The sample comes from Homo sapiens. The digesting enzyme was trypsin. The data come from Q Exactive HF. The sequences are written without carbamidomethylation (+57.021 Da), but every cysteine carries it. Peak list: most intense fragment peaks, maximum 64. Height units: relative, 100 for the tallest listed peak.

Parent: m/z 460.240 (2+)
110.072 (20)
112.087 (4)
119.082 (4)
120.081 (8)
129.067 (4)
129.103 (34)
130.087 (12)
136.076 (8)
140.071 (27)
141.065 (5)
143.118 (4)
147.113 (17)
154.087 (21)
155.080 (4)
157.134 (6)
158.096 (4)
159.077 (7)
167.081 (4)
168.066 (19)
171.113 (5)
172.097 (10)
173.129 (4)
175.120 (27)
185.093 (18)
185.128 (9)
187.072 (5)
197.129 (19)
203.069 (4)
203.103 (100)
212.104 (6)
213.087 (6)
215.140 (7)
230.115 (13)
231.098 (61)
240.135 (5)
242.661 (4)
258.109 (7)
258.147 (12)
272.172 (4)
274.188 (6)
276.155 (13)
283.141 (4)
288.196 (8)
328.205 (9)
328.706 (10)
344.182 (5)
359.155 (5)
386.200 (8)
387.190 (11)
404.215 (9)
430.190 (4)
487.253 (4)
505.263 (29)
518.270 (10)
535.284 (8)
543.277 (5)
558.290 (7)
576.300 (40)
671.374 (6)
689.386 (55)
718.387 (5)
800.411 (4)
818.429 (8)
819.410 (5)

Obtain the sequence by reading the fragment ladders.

Converting the precursor at m/z 460.240 (2+) to neutral mass gives 918.465 Da.

With water plus a proton (19.018) as the starting point, the y ladder from the C-terminus reads:
y1 147.113: +128.095 = K
y2 276.155: +129.042 = E
y3 404.215: +128.060 = Q
y4 505.263: +101.048 = T
y5 576.300: +71.037 = A
y6 689.386: +113.086 = L/I
y7 818.429: +129.043 = E
Final y -> MH+: 101.04 = T

b series, reading in from the N-terminus, initial value a proton (1.007):
b2 231.098: +230.091 = possibly E + T, or M + V (order not shown)
b3 344.182: +113.084 = L/I

TELATQEK is the matched peptide, and its calculated mass is 918.466 Da. Telling L from I takes more than these masses.

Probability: 99%
Annotation: 129.103 y1-H2O, 130.087 y1-NH3, 147.113 y1, 157.134 int LA-CO, 185.128 int LA, 203.103 a2, 212.104 int TQ-H2O, 213.087 b2-H2O, 230.115 int TQ, 231.098 b2, 258.109 int QE, 258.147 y2-H2O, 276.155 y2, 344.182 b3, 359.155 int TQE, 387.190 y3-NH3, 404.215 y3, 487.253 y4-H2O, 505.263 y4, 558.290 y5-H2O, 576.300 y5, 671.374 y6-H2O, 689.386 y6, 800.411 y7-H2O, 818.429 y7